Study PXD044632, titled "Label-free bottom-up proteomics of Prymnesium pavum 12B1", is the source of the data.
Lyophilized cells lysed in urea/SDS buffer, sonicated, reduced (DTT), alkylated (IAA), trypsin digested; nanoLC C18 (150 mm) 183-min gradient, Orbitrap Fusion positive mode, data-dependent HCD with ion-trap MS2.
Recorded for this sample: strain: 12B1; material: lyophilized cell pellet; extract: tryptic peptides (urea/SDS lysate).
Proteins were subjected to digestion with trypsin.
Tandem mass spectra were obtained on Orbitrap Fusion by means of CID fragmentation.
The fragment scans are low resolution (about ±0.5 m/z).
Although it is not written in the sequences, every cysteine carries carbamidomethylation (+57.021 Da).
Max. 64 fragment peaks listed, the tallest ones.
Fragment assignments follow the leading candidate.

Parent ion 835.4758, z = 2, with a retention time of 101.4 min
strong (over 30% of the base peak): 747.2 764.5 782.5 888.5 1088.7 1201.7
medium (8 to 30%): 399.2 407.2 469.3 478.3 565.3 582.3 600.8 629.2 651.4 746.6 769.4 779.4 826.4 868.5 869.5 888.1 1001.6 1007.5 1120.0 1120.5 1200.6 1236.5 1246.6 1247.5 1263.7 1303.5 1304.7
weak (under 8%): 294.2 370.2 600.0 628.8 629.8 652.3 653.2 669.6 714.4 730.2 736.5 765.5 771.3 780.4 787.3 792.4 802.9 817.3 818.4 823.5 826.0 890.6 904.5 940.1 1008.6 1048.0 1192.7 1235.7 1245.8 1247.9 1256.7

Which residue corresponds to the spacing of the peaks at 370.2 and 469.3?
The residue mass of valine (V) is 99.1, which matches the gap of 99.1.

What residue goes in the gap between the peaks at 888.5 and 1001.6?
With a residue mass of 113.1, leucine or isoleucine (L/I) matches the gap of 113.1.

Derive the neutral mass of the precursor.
Using (m/z − 1.00728) × 2, the mass is 1668.937 Da.

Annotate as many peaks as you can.
mz,ion
407.2,y3
478.3,y4
888.5,y8
1001.6,y9
1088.7,y10
1201.7,y11
736.5,y14++
370.2,b4
469.3,b5
582.3,b6
782.5,b8
1192.7,b12
1263.7,b13
565.3,b6-NH3
651.4,b7-H2O
764.5,b8-H2O
1245.8,b13-H2O
1235.7,a13
826.4,p-H2O++

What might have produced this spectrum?
VVNGVLSLPAEIAPYK (very high)